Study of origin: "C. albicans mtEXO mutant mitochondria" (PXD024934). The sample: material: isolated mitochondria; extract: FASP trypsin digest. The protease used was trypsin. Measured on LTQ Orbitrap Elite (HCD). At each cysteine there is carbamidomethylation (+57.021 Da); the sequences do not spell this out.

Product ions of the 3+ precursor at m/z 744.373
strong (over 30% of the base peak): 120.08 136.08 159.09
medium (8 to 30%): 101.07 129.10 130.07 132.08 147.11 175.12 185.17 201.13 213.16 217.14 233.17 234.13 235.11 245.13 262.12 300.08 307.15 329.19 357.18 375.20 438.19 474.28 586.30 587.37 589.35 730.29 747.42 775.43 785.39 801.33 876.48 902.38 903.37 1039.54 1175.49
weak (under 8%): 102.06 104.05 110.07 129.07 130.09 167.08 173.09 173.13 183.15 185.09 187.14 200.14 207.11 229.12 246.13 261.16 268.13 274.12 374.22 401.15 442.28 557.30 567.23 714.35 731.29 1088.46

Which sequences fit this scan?
VIFNIPSTAISWTAYEMCK
Assignment confidence: firm

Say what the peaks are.
immonium F (120.08), immonium W (159.09), immonium Y (136.08), a2 (185.17), FN internal (262.12), y7 (902.38), y2 (307.15), b2 (213.16), y6 (801.33), y1-H2O (129.10), y3 (438.19), b4 (474.28), y5 (730.29), IFN internal (375.20), PSTA internal (357.18), IS internal (201.13), y9 (1175.49), y1 (147.11), FN-CO internal (234.13), AY internal (235.11), IF-CO internal (233.17), immonium E (102.06), y4 (567.23), y1-NH3 (130.09), immonium M (104.05), SW internal (274.12), SW-CO internal (246.13), AY-CO internal (207.11), PS internal (185.09), IS-CO internal (173.13), PSTAIS internal (557.30), TA internal (173.09), IF internal (261.16), PS-H2O internal (167.08), y8 (1088.46)

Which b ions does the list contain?
b2 and b4.

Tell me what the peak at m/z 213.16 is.
The signal at m/z 213.16 corresponds to b2, namely the first 2 residues (VI), charge 1+.